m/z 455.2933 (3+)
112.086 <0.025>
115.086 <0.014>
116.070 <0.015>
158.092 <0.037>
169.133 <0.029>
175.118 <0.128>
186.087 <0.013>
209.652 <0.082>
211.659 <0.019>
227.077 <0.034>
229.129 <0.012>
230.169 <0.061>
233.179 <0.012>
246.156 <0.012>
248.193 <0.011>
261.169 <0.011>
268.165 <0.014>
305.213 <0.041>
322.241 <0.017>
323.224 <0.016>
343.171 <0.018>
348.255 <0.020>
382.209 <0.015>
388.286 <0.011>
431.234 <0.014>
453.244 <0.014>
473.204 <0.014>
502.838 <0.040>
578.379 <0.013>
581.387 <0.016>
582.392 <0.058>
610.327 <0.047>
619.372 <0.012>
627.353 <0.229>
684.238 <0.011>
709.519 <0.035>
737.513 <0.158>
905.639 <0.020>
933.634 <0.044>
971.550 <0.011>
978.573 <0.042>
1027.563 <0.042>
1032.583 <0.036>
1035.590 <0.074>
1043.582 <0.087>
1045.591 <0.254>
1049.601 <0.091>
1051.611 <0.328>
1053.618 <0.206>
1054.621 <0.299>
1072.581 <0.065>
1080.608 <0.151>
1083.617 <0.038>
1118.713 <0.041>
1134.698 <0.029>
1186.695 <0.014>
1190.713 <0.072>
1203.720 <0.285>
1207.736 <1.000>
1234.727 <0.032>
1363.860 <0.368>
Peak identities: y1 +R at 175.118; y2 +A at 246.156; y4 +AN at 431.234; y6 +PV at 627.353; b1 +(+304.21)-K(+304.21) at 737.513; b3 +PV at 933.634; b4++ +A at 502.838; b5 +N at 1118.713; y1-NH3 at 158.092; y2-NH3 at 229.129; y3-NH3 at 343.171; y6-NH3 at 610.327; a1 at 709.519; a3 at 905.639; precursor at 1363.860; imm(R-NH3) at 112.086; intact tag at 305.213
Ranked matches:
#1 (+304.21)-K(+304.21)PVANAR [98%]
Formula: C48[13C]14H108N14[15N]4O15 | Monoisotopic mass: 1362.8593 Da | Precursor error: -0.9 ppm | Explained intensity: 26% | Bond coverage: 5 of 6 | Measured neutral mass: 1362.858 Da

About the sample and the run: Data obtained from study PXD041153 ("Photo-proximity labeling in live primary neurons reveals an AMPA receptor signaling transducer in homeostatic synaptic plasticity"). The sample material stems from Rattus norvegicus. Sample conditions: material: primary neurons. Proteins were cut into peptides with trypsin. Mass spectrometer used: Orbitrap Exploris 480. The software merged each recognised isotope cluster into one peak at charge 1.